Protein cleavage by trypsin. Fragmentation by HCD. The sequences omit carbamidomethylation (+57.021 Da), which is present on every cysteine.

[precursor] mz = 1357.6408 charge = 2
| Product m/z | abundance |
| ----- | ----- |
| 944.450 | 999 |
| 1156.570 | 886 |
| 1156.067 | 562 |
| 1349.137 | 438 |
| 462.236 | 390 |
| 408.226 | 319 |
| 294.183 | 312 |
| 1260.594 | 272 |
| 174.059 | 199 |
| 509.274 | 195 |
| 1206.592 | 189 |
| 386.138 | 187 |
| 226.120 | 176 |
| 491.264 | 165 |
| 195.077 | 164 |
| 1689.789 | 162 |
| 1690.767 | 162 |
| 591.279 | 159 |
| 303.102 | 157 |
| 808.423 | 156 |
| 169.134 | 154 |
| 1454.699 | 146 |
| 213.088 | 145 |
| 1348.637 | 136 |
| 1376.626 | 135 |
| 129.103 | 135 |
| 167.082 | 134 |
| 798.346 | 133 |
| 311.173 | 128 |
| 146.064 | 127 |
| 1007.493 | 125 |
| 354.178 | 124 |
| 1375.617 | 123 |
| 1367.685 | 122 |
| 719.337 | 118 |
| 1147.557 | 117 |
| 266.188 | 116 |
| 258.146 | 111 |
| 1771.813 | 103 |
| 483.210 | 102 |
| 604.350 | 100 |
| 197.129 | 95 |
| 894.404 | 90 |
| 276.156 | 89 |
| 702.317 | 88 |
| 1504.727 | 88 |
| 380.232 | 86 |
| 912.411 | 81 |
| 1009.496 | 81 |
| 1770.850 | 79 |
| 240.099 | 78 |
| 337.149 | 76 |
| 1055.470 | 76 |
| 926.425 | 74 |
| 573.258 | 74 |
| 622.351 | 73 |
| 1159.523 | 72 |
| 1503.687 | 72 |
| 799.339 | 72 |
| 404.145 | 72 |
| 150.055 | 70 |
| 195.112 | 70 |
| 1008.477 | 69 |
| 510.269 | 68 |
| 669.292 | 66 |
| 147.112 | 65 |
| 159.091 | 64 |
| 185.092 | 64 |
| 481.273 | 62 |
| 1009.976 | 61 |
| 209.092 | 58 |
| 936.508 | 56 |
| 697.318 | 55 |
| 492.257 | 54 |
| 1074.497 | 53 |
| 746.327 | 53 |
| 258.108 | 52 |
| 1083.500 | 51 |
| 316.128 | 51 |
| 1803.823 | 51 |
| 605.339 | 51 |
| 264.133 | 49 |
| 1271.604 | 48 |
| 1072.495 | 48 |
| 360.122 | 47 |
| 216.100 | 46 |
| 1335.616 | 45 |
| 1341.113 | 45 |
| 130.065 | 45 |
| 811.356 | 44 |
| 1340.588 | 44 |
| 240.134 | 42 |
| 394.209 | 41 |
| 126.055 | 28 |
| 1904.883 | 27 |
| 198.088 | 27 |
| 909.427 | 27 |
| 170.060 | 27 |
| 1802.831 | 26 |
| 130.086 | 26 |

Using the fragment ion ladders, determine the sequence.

For the precursor at m/z 1357.6408 in charge state 2+, the neutral mass is 2713.267 Da.

Stepping through the y ions from the C-terminus, beginning from water plus a proton (19.018):
y1 147.112: +128.094 = K
y2 276.156: +129.044 = E
y3 462.236: +186.080 = W
y4 591.279: +129.043 = E
y5 719.337: +128.058 = Q
y7 944.450: +225.113 = a gap that may be P + Q (this step gives no order)
y8 1072.495: +128.045 = Q
y9 1159.523: +87.028 = S
y11 1375.617: +216.094 = a gap that may be D + T, or E + S (this step gives no order)
y? 1689.789: +314.172 = a gap that may be K + W (this step gives no order)
From the last y ion to the intact peptide (MH+): 1024.49 = a gap of unknown composition

b ladder, read from the N-terminal end, beginning with a proton (1.007):
b1 174.059: +173.052 = M with the terminal +42.01
b2 303.102: +129.043 = E
b3 404.145: +101.043 = T
b? 697.318: +293.173 = a gap that may be H + R (this step gives no order)
b? 811.356: +114.038 = N
b? 912.411: +101.055 = T
b? 1454.699: +542.288 = a gap of unknown composition
b? 1770.850: +316.151 = a gap that may be C(+57.02) + R (this step gives no order)

b 912.411 plus y 1689.789 differs from the neutral mass plus two protons by 113.08 = L/I
b 1454.699 plus y 1375.617 differs from the neutral mass plus two protons by 115.03 = D
b 1454.699 plus y 1159.523 differs from the neutral mass plus two protons by 101.06 = T

Result: (ac)-MET<gap 293.173>NTL<gap 314.172>DTSQ<gap 225.113>QEWEK, incomplete where a mass is shown. Mass does not tell L from I, so L stands for either.

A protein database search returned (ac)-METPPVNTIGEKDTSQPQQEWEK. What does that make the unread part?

- PPV: calculated 293.174, observed 293.173
- GEK: calculated 314.159, observed 314.172
- PQ: calculated 225.111, observed 225.113
The peptide's calculated mass is 2713.254 Da.

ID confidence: 99%
Fragment ions:
- 944.45: y7
- 1156.57: y20^2+ isotope
- 1156.07: y20^2+
- 1349.14: parent-17^2+
- 462.24: y3
- 408.23: internal PPVN
- 294.18: internal PPV
- 1260.59: y10
- 174.06: b1
- 509.27: internal PPVNT
- 1206.59: y21^2+
- 386.14: b3-18
- 226.12: internal QP
- 1689.79: y14
- 591.28: y4
- 303.10: b2
- 169.13: internal PV-28
- 1454.70: b13
- 1348.64: parent-18^2+
- 1376.63: y11 isotope
- 129.10: y1-18
- 798.35: internal PQQEWE
- 311.17: internal PVN
- 146.06: a1
- 1007.49: b9-18
- 354.18: internal QPQ
- 1375.62: y11
- 719.34: y5
- 1147.56: y20-17^2+
- 258.15: y2-18
- 197.13: internal PV
- 894.40: b8-18
- 276.16: y2
- 702.32: y5-17
- 912.41: b8
- 1009.50: y17^2+
- 1770.85: b16
- 240.10: internal QE-18
- 1055.47: y8-17
- 926.43: y7-18
- 573.26: y4-18
- 1159.52: y9
- 1503.69: y12
- 404.15: b3
- 195.11: internal PP
- 1008.48: b9-17
- 147.11: y1
- 159.09: imm. W
- 697.32: b6
- 258.11: internal QE
- 316.13: internal EW
- 1803.82: y15 isotope
- 1072.50: y8
- 216.10: internal NT
- 811.36: b7
- 198.09: internal NT-18
- 1802.83: y15
- 130.09: y1-17